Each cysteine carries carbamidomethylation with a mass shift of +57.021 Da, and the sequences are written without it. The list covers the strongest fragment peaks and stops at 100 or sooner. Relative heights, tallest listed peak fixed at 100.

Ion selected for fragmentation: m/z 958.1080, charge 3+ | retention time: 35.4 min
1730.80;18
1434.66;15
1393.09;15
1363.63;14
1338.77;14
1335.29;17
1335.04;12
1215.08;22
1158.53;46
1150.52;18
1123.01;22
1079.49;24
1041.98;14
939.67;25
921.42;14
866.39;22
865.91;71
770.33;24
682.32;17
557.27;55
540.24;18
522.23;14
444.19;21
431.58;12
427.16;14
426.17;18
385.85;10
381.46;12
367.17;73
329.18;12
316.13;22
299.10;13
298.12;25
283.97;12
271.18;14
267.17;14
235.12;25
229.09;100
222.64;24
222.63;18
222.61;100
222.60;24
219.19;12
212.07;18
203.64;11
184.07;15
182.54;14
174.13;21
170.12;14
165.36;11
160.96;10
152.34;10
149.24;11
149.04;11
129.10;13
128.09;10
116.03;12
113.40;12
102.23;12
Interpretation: NNSQIASGQNQPQAAAGSHQLSMGQPHN [0.90]
Calculated monoisotopic mass: 2871.3067 Da | Intensity explained: 57% | Backbone bonds with an ion: 11 of 27 | Protein match: Rho GTPase-activating protein 17 (ARHGAP17, Q68EM7) | Protein positions: 593-620 | Neutral mass: 2871.302 Da | Residues the ladder does not order: G8-Q11, P12-A14, A16-L21, S22-Q25, P26-N28
Identified fragments:
367.17 y3
770.33 y7
1363.63 y13
682.32 y13++
1434.66 y14
1730.80 y17
865.91 y17++
1079.49 y21++
1123.01 y22++
1158.53 y23++
1215.08 y24++
229.09 b2
316.13 b3
444.19 b4
557.27 b5
866.39 y8-NH3
921.42 y18-NH3++
1041.98 y20-H2O++
212.07 b2-NH3
298.12 b3-H2O
299.10 b3-NH3
426.17 b4-H2O
427.16 b4-NH3
540.24 b5-NH3
235.12 internal PH
329.18 internal SQI

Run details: Sample: Homo sapiens. The sample: material: kidney tissue; method: LC-MS/MS, Q Exactive HF. Fragmentation type: HCD.